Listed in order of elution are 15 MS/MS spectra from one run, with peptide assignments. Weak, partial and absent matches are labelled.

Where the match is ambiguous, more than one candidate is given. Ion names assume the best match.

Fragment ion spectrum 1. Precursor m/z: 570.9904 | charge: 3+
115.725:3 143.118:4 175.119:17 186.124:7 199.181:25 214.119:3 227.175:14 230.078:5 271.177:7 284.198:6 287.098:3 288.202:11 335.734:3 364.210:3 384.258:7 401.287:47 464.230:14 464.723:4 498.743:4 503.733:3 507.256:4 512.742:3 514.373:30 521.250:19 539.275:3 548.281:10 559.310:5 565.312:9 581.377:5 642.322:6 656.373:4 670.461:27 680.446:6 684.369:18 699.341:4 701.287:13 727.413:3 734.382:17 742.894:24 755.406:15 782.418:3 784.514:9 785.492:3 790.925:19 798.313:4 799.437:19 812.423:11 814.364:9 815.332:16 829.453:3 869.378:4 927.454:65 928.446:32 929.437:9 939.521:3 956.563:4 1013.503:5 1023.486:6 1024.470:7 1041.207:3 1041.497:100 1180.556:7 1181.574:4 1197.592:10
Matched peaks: 175.12: y1, 288.20: y2, 401.29: y3, 514.37: y4, 670.46: y6, 335.73: y6++, 956.56: y9, 742.89: y14++, 799.44: y15++, 227.18: b2, 684.37: b6, 755.41: b7, 812.42: b8, 927.45: b9, 464.23: b9++, 1041.50: b10, 521.25: b10++, 1197.59: b12, 271.18: y2-NH3, 384.26: y3-NH3, 939.52: y9-NH3, 734.38: y14-NH3++, 790.93: y15-NH3++, 1023.49: b10-H2O, 1024.47: b10-NH3, 512.74: b10-NH3++, 1180.56: b12-NH3, 199.18: a2, 656.37: a6, 727.41: a7, 1013.50: a10, 565.31: precursor-NH3+++, 186.12: int. NV-CO, 214.12: int. NV, 230.08: int. DN, 284.20: int. GIL, 287.10: int. GDN
Best hit: ILDRGEAGDNVGILLR (very high, 99%)
Modified residues: none
Precursor mass error: +4.1 ppm
Bond coverage: 11 of 15
Stretches of unproven order: D3-E6, V11-G12

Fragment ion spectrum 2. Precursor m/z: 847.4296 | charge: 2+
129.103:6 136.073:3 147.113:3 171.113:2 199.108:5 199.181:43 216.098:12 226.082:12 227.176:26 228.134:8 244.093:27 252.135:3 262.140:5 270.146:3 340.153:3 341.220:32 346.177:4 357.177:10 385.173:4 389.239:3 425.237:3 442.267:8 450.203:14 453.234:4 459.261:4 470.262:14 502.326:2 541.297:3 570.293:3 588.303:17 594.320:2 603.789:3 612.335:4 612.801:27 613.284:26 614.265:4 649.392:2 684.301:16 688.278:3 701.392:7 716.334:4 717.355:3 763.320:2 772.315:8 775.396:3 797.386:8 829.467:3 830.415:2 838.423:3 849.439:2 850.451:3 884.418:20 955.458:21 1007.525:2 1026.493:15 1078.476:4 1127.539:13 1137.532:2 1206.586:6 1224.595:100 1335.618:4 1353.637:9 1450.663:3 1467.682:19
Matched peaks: 147.11: y1, 262.14: y2, 450.20: y4, 684.30: y6, 797.39: y7, 884.42: y8, 955.46: y9, 1026.49: y10, 1127.54: y11, 1224.60: y12, 612.80: y12++, 1353.64: y13, 1467.68: y14, 227.18: b2, 341.22: b3, 470.26: b4, 129.10: y1-H2O, 1206.59: y12-H2O, 1335.62: y13-H2O, 1450.66: y14-NH3, 453.23: b4-NH3, 199.18: a2, 442.27: a4, 838.42: precursor-H2O++, 171.11: int. PT-CO, 199.11: int. PT, 216.10: int. NE-CO, 226.08: int. NE-H2O, 228.13: int. IN, 244.09: int. NE, 252.14: int. PTA-H2O, 270.15: int. PTA, 357.18: int. INE, 541.30: int. PTAASL
Best hit: IINEPTAASLAYGMDK (very high, 99%)
Modified residues: none
Precursor mass error: +3.2 ppm
Bond coverage: 12 of 15
Stretches of unproven order: A11-Y12, G13-M14

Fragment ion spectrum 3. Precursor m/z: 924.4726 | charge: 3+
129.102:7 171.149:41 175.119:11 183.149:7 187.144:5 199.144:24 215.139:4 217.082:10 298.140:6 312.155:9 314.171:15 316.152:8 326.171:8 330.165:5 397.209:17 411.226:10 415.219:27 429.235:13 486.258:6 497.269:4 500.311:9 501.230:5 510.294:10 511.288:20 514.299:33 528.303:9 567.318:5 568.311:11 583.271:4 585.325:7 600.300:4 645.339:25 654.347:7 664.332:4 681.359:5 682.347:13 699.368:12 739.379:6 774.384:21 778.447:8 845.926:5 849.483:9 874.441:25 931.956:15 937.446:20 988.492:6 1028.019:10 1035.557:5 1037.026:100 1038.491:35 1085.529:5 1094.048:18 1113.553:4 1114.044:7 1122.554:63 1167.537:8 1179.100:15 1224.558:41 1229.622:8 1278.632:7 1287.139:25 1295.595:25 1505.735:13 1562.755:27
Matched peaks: 175.12: y1, 514.30: y4, 645.34: y5, 774.38: y6, 937.45: y7, 1038.49: y8, 1167.54: y9, 1224.56: y10, 1295.60: y11, 1505.74: y13, 1562.76: y14, 845.93: y15++, 874.44: y16++, 931.96: y17++, 988.49: y18++, 1037.03: y19++, 1094.05: y20++, 1122.55: y21++, 1179.10: y22++, 1229.62: y23++, 1287.14: y24++, 199.14: b2, 314.17: b3, 415.22: b4, 528.30: b5, 585.33: b6, 699.37: b7, 497.27: y4-NH3, 1028.02: y19-H2O++, 1085.53: y20-NH3++, 1113.55: y21-H2O++, 1114.04: y21-NH3++, 397.21: b4-H2O, 510.29: b5-H2O, 567.32: b6-H2O, 681.36: b7-H2O, 682.35: b7-NH3, 171.15: a2, 500.31: a5, 187.14: int. TL-CO, 215.14: int. TL, 217.08: int. DT, 298.14: int. VDT-H2O, 312.16: int. DTL-H2O, 316.15: int. VDT, 326.17: int. PID, 330.17: int. DTL, 429.24: int. VDTL, 511.29: int. PIDGK, 568.31: int. PIDGKG
Best hit: VVDTLGNPIDGKGPIAGETYEMPLER (very high, 99%)
Modified residues: none
Precursor mass error: +4.0 ppm
Bond coverage: 21 of 25
Stretches of unproven order: P14-I15, P23-E25

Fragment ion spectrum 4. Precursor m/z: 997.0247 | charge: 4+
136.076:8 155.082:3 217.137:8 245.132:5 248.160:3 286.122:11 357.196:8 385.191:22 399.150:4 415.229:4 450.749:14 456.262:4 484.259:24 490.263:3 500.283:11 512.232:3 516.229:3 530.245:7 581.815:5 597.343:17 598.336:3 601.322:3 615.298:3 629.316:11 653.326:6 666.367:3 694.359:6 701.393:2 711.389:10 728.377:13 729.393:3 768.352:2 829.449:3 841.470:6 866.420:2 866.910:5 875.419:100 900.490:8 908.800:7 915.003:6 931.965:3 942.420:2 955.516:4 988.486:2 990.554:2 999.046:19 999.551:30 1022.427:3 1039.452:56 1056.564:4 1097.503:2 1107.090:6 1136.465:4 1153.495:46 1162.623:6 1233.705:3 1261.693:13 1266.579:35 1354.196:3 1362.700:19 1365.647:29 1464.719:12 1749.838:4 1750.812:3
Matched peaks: 990.55: y9, 915.00: y17++, 999.05: y19++, 666.37: y19+++, 1056.56: y20++, 1107.09: y21++, 1362.70: y26++, 908.80: y26+++, 701.39: b7, 829.45: b8, 415.23: b8++, 900.49: b9, 450.75: b9++, 999.55: b10, 500.28: b10++, 1162.62: b11, 581.82: b11++, 1261.69: b12, 1354.20: y26-NH3++, 1233.71: a12, 399.15: int. PADD, 512.23: int. PADDL, 136.08: immonium Y
Best hit: RGSITSVQAVYVPADDLTDPAPATTFAHLDATTVLSRK (high, 90%)
Modified residues: none
Precursor mass error: +2.6 ppm
Bond coverage: 11 of 37
Stretches of unproven order: R1-V7, P13-L17, P20-A21, P22-L29, D30-K38

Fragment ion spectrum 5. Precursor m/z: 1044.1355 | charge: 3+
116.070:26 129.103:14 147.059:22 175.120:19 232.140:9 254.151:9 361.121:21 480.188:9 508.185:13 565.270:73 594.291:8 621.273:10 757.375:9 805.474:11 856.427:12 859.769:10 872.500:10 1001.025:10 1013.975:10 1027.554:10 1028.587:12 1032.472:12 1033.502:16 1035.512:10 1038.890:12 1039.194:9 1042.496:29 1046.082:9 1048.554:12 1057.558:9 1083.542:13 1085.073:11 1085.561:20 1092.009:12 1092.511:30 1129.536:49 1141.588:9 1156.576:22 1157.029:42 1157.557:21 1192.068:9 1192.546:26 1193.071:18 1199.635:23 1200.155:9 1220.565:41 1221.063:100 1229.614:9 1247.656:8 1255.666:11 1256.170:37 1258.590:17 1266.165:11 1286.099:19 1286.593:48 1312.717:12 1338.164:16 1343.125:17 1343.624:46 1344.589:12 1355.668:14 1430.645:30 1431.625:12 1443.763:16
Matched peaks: 175.12: y1, 1083.54: y8, 1013.98: y17++, 1042.50: y18++, 1092.01: y19++, 1192.07: y21++, 1220.57: y22++, 1286.10: y23++, 1343.13: y24++, 1343.62: y10-H2O, 1344.59: y10-NH3, 1033.50: y18-H2O++, 254.15: b3-H2O, 1258.59: b13-H2O, 1221.06: y22++ M+1, 1286.59: y23++ M+1
Best hit: GTIC[+71.0371]NMGAEVGATTSTFGYDESMERYLR (high, 90%)

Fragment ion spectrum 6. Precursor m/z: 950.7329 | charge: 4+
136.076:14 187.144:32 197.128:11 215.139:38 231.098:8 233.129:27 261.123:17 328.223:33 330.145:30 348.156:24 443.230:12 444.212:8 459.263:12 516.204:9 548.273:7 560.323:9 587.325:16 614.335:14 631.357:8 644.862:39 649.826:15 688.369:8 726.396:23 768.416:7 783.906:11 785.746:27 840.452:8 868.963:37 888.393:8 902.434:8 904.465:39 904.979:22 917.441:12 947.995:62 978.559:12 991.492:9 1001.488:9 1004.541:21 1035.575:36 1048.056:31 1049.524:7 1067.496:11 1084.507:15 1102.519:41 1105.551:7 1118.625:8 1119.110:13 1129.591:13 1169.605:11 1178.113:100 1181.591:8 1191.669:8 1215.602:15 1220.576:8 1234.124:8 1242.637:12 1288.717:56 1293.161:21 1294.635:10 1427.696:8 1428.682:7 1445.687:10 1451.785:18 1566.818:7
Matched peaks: 560.32: y4, 631.36: y5, 768.42: y6, 978.56: y8, 1035.58: y9, 1191.67: y11, 1288.72: y12, 644.86: y12++, 1451.79: y13, 726.40: y13++, 1566.82: y14, 783.91: y14++, 840.45: y15++, 868.96: y16++, 948.00: y18++, 1004.54: y19++, 1048.06: y20++, 1129.59: y21++, 1178.11: y22++, 785.75: y22+++, 1242.64: y23++, 1293.16: y24++, 215.14: b2, 328.22: b3, 459.26: b4, 587.33: b5, 688.37: b6, 917.44: b8, 1102.52: b10, 1215.60: b11, 1445.69: b13, 614.34: y5-NH3, 1169.61: y22-NH3++, 1234.12: y23-NH3++, 197.13: b2-H2O, 1084.51: b10-H2O, 1427.70: b13-H2O, 1428.68: b13-NH3, 187.14: a2, 231.10: int. TE, 233.13: int. PY-CO, 261.12: int. PY, 330.15: int. PYS-H2O, 348.16: int. PYS, 548.27: int. PYSIS, 136.08: immonium Y
Best hit: TLLMQTNDGQITEPYSISAGLDYPGVGPLHAHLYK (very high, 99%)
Modified residues: none
Precursor mass error: +2.6 ppm
Bond coverage: 25 of 34
Stretches of unproven order: T1-L2, N7-D8, G9-Q10, S18-A19, G25-V26, P28-L29, H32-K35

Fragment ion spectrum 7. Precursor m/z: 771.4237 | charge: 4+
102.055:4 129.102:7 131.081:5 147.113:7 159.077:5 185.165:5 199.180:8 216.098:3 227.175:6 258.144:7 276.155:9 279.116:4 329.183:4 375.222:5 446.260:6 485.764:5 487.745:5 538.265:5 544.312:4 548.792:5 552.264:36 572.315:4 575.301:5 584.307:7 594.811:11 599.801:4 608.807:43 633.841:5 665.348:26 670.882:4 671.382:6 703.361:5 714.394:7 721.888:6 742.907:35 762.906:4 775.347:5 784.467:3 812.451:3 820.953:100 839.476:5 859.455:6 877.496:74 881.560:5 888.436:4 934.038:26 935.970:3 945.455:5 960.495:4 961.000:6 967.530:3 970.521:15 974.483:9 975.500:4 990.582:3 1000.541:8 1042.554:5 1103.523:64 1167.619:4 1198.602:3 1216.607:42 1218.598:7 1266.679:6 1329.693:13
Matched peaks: 147.11: y1, 276.16: y2, 375.22: y3, 446.26: y4, 575.30: y5, 703.36: y6, 970.52: y9, 485.76: y9++, 670.88: y12++, 714.39: y13++, 742.91: y14++, 820.95: y16++, 877.50: y17++, 934.04: y18++, 990.58: y19++, 159.08: b2, 216.10: b3, 329.18: b4, 544.31: b6, 859.46: b9, 974.48: b10, 487.75: b10++, 1103.52: b11, 552.26: b11++, 1216.61: b12, 608.81: b12++, 1329.69: b13, 665.35: b13++, 721.89: b14++, 1000.54: b20++, 129.10: y1-H2O, 258.14: y2-H2O, 1198.60: b12-H2O, 599.80: b12-H2O++, 762.91: b15-NH3++, 131.08: a2, 199.18: int. II-CO, 227.18: int. II, 102.06: immonium E
Best hit: SAGLSKSDIDEIILVGGSTRIPAVQEAVEK (very high, 99%)
Modified residues: none
Precursor mass error: +3.2 ppm
Bond coverage: 21 of 29
Stretches of unproven order: S1-A2, S5-K6, S7-I9, V15-G16, T19-R20, P22-V24

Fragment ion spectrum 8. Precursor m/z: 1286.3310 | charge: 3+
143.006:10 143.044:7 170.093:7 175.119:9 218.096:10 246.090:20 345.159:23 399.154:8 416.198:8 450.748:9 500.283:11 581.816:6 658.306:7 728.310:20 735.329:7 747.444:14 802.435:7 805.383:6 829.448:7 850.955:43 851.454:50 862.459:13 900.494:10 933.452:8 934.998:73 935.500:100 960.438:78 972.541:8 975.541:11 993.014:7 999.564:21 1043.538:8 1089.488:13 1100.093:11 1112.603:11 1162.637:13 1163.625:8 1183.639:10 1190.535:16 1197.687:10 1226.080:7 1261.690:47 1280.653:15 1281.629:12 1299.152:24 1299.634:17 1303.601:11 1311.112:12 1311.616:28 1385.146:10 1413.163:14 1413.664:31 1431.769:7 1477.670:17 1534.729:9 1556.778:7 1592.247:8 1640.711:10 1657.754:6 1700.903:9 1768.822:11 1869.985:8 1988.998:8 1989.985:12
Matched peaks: 175.12: y1, 747.44: y7, 862.46: y8, 975.54: y9, 1112.60: y10, 1183.64: y11, 1431.77: y13, 802.44: y15++, 1700.90: y16, 850.96: y16++, 935.00: y18++, 829.45: b8, 900.49: b9, 450.75: b9++, 999.56: b10, 500.28: b10++, 1162.64: b11, 581.82: b11++, 1261.69: b12, 1989.00: b19, 1043.54: b20++, 1280.65: precursor-NH3+++, 399.15: int. PADD, 851.45: y16++ M+1, 935.50: y18++ M+1, 1989.99: b19 M+1
Best hit: RGSITSVQAVYVPADDLTDPAPATTFAHLDATTVLSR (high, 90%)
Modified residues: none
Precursor mass error: +1.8 ppm
Bond coverage: 16 of 36
Stretches of unproven order: R1-Q8, P13-D19, A23-T24, T25-F26, A31-S36

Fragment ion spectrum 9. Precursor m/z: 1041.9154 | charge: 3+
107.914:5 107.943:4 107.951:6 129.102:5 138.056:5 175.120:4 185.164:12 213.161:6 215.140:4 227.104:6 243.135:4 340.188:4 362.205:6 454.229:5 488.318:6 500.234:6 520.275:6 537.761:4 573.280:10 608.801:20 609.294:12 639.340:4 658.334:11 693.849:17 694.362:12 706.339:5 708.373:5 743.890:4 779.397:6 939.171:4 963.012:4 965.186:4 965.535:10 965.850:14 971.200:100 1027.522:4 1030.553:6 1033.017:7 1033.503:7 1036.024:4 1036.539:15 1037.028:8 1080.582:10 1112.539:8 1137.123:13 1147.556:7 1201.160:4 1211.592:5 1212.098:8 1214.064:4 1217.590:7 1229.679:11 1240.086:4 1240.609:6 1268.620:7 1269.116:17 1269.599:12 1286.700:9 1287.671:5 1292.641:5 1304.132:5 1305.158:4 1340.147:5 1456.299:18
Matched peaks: 175.12: y1, 488.32: y4, 1080.58: y20++, 1137.12: y21++, 1201.16: y22++, 1229.68: y23++, 1286.70: y24++, 1456.30: y27++, 971.20: y27+++, 213.16: b2, 185.16: a2
Best hit: VIPELNGKLTGMAFRVPTPDVSVVDLTVR (high, 90%)
Modified residues: none
Precursor mass error: +2.6 ppm
Bond coverage: 8 of 28
Stretches of unproven order: V1-I2, P3-L5, T10-D25, L26-V28

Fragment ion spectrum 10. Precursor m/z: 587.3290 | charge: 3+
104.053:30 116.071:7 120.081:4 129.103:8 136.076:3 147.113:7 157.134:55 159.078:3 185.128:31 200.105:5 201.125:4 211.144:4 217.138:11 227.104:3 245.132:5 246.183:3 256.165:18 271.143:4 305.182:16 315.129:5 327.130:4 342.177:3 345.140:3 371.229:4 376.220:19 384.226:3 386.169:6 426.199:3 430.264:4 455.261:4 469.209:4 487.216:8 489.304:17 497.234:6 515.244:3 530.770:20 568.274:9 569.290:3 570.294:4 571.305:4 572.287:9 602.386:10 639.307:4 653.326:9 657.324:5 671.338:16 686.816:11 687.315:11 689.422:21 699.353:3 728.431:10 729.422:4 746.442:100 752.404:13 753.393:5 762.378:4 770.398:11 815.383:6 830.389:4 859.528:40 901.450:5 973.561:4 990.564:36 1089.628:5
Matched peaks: 147.11: y1, 305.18: y3, 376.22: y4, 489.30: y5, 602.39: y6, 689.42: y7, 746.44: y8, 859.53: y9, 430.26: y9++, 990.56: y10, 1089.63: y11, 185.13: b2, 256.17: b3, 384.23: b5, 455.26: b6, 570.29: b7, 671.34: b8, 770.40: b9, 901.45: b10, 129.10: y1-H2O, 116.07: y2-NH3++, 728.43: y8-H2O, 729.42: y8-NH3, 653.33: b8-H2O, 752.40: b9-H2O, 157.13: a2, 159.08: int. GT, 200.11: int. AAG, 201.13: int. TV, 217.14: int. ML-CO, 245.13: int. ML, 271.14: int. AAGA, 315.13: int. AGAD, 345.14: int. GADT, 371.23: int. LGSL, 104.05: immonium M
Best hit: AIAAGADTVMLGSLLAGTK (very high, 99%)
Modified residues: none
Precursor mass error: +5.8 ppm
Bond coverage: 15 of 18
Stretches of unproven order: A1-I2, A4-G5, G17-T18

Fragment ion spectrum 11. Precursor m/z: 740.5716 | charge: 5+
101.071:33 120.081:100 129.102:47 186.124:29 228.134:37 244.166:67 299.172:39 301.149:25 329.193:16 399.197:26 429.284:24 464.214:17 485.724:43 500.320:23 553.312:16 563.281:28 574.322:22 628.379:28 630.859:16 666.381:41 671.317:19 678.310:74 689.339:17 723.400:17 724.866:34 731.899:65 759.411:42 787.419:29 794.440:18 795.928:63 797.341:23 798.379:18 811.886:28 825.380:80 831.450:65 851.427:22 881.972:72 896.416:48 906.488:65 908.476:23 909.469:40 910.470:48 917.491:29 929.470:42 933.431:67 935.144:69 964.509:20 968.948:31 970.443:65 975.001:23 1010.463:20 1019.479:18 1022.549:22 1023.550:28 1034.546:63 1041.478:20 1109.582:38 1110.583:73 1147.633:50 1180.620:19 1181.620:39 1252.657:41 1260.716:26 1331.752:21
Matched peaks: 244.17: y2, 429.28: y4, 500.32: y5, 628.38: y6, 759.41: y7, 906.49: y8, 1034.55: y9, 1147.63: y10, 574.32: y10++, 1260.72: y11, 630.86: y11++, 1331.75: y12, 666.38: y12++, 731.90: y13++, 795.93: y14++, 831.45: y15++, 881.97: y16++, 917.49: y17++, 975.00: y18++, 935.14: y25+++, 186.12: b2, 301.15: b3, 464.21: b4, 563.28: b5, 678.31: b6, 825.38: b7, 896.42: b8, 689.34: b12++, 724.87: b13++, 811.89: b14++, 933.43: b16++, 968.95: b17++, 1019.48: b18++, 129.10: y1-H2O, 787.42: y14-NH3++, 908.48: y17-H2O++, 1010.46: b18-H2O++, 553.31: int. PDRIA, 101.07: immonium Q, 120.08: immonium F
Best hit: GKDYVDFAPDRIAC[+71.0371]QDATAQMALLQFMQAGKPK (high, 90%)

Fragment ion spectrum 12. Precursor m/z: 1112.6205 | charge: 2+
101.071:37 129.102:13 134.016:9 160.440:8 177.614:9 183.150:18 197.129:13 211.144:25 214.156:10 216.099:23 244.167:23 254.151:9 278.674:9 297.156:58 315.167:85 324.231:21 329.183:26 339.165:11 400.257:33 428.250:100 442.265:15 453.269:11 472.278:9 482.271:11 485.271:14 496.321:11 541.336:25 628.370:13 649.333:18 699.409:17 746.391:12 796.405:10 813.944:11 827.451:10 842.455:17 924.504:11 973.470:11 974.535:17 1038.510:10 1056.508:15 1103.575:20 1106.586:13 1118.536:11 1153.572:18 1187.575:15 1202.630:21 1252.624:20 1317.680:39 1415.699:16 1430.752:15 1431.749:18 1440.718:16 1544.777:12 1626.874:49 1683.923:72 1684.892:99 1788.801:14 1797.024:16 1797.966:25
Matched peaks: 244.17: y2, 472.28: y4, 628.37: y6, 699.41: y7, 827.45: y8, 974.54: y9, 1103.58: y10, 1202.63: y11, 1317.68: y12, 1430.75: y13, 1626.87: y15, 813.94: y15++, 1683.92: y16, 842.46: y16++, 315.17: b3, 428.25: b4, 541.34: b5, 129.10: y1-H2O, 297.16: b3-H2O, 400.26: a4, 183.15: int. LP-CO, 197.13: int. PV, 211.14: int. LP, 216.10: int. SQ, 254.15: int. GPV, 329.18: int. SQI, 442.27: int. SQII, 101.07: immonium Q, 1431.75: y13 M+1
Best hit: VSQIIGPVIDVEFQAGVDLPK (very high, 99%)
Modified residues: none
Precursor mass error: +5.1 ppm
Bond coverage: 14 of 20
Stretches of unproven order: V1-Q3, P7-V8, G16-V17, D18-L19, P20-K21

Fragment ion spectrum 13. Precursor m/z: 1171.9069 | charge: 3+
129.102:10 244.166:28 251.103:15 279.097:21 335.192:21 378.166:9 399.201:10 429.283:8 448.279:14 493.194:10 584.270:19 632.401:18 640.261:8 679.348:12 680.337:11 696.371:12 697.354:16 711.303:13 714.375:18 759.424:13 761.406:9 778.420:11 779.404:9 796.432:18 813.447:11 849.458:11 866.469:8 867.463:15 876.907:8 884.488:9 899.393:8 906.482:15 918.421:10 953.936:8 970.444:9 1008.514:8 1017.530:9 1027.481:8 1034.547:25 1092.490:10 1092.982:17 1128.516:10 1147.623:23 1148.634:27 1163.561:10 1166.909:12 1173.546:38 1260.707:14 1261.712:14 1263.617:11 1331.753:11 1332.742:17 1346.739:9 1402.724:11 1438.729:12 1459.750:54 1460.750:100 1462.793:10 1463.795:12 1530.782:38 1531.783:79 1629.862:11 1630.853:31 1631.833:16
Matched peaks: 244.17: y2, 429.28: y4, 759.42: y7, 906.48: y8, 1034.55: y9, 1147.62: y10, 1260.71: y11, 1331.75: y12, 1462.79: y13, 279.10: b2, 378.17: b3, 493.19: b4, 640.26: b5, 711.30: b6, 129.10: y1-H2O, 1017.53: y9-NH3, 251.10: a2, 1148.63: y10 M+1, 1261.71: y11 M+1, 1463.80: y13 M+1
Best hit: DYVDFAPDRIAC[+71.0371]QDATAQMALLQFMQAGKPK (high, 90%)
Another precursor seems to contribute: TTLGNNLVAPDTNDWVALITSK, 2+, precursor 1172.11. Ions: 335.19: y3, 448.28: y4, 632.40: y6, 714.38: b7, 813.45: b8, 884.49: b9, 1459.75: y13, 1530.78: y14

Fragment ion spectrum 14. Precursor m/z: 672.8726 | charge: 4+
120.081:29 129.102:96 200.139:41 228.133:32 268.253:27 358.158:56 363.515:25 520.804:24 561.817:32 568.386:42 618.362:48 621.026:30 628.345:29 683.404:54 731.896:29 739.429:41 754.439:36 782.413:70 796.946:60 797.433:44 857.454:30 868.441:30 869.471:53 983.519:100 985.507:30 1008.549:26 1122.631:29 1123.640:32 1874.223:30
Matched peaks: 782.41: y7, 1122.63: y10, 561.82: y10++, 618.36: y11++, 739.43: y13++, 796.95: y14++, 228.13: b3, 568.39: b6, 683.40: b7, 754.44: b8, 869.47: b9, 983.52: b10, 200.14: a3, 358.16: int. IDE, 1123.64: y10 M+1
Best hit: GAVKLVDADNIDELINLLHNEAKAI (high, 90%)
Modified residues: none
Precursor mass error: +4.4 ppm
Bond coverage: 11 of 24
Stretches of unproven order: G1-V3, K4-V6, E13-L14, N16-L18, H19-I25

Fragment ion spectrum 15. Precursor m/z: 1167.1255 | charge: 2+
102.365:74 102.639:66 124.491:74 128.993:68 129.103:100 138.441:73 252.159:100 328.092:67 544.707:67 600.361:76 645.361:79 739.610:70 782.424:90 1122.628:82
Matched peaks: 645.36: y6, 782.42: y7, 1122.63: y10
Best hit: LVDADNIDELINLLHNEAKAI (low, 60%) or other (low, 40%)

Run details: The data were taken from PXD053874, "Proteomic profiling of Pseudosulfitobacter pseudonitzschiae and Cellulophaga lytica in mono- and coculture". Species in the dataset: Cellulophaga lytica and Pseudosulfitobacter pseudonitzschiae. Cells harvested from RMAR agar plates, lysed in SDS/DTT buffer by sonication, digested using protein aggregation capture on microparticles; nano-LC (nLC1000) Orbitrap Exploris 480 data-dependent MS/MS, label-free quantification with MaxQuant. The sample: material: cells from agar colonies; medium: RMAR agar (1.2% agar). Enzymatic digestion was performed using trypsin. MS2 spectra: HCD, acquired on Orbitrap Exploris 480.